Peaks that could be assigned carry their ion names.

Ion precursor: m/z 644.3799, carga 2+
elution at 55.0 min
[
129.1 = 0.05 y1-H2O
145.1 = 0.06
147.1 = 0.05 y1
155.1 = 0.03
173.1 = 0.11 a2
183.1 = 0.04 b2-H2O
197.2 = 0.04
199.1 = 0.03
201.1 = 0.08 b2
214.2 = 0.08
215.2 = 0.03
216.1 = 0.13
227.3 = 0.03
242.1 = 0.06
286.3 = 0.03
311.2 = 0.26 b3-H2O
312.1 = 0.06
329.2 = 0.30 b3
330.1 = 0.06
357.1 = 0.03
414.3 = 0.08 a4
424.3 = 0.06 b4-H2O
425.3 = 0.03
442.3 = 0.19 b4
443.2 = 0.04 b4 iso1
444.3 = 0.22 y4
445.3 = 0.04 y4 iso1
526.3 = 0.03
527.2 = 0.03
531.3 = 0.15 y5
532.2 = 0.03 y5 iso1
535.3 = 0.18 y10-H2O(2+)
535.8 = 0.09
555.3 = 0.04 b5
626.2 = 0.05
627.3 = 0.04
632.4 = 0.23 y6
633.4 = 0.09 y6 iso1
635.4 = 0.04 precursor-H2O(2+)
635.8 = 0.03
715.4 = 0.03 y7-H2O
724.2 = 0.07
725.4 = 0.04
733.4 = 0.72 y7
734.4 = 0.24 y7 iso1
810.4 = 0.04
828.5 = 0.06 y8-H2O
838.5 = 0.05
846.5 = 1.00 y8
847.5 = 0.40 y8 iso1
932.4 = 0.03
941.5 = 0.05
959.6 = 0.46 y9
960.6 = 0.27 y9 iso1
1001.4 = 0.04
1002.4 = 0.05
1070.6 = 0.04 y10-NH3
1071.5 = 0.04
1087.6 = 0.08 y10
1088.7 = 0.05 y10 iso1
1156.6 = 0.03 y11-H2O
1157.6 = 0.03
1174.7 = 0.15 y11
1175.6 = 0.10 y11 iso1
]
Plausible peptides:
#1 ISQILTTSPSLK | 99%
Mods: none; Formula: C57H102N14O19; Precursor error: +0.5 ppm; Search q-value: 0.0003; Taxon: Homo sapiens

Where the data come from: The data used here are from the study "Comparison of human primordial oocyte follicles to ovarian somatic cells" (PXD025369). Organism of origin: Homo sapiens. Sample conditions: clinical group: ovarian surgery patients. Digest: trypsin. Fragmentation was carried out by HCD, with Orbitrap Eclipse as the instrument. Fragments were measured at unit resolution, so match them within 0.5 m/z.